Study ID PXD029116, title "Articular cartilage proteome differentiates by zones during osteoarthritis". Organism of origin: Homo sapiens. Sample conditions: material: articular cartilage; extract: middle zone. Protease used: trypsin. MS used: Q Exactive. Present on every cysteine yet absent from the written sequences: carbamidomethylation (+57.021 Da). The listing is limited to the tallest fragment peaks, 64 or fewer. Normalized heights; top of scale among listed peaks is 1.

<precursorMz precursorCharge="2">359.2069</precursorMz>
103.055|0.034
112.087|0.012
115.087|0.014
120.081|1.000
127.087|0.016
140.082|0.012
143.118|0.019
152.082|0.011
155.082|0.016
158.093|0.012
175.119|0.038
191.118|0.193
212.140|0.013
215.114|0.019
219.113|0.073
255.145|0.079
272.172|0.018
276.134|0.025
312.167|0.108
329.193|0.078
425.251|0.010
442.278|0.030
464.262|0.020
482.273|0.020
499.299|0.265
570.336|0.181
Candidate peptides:
1. FAGLGPR | very strong, 99%
Modified residues: none | Formula: C33H52N10O8 | Calculated monoisotopic mass: 716.3970 Da | Precursor mass error: +3.2 ppm | Matched intensity: 94% | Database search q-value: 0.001 | Organism: Homo sapiens | Observed mass: 716.399 Da
Fragment matches:
ion	m/z
Imm-F	120.081
y5	499.299
a2	191.118
y6	570.336
y3-17	312.167
y2-17	255.145
y3	329.193
b2	219.113
y1	175.119
y4	442.278
b3	276.134
y5-17	482.273
y2	272.172
internal GP	155.082
internal GP-28	127.087
y1-17	158.093
Imm-R-17	112.087
y4-17	425.251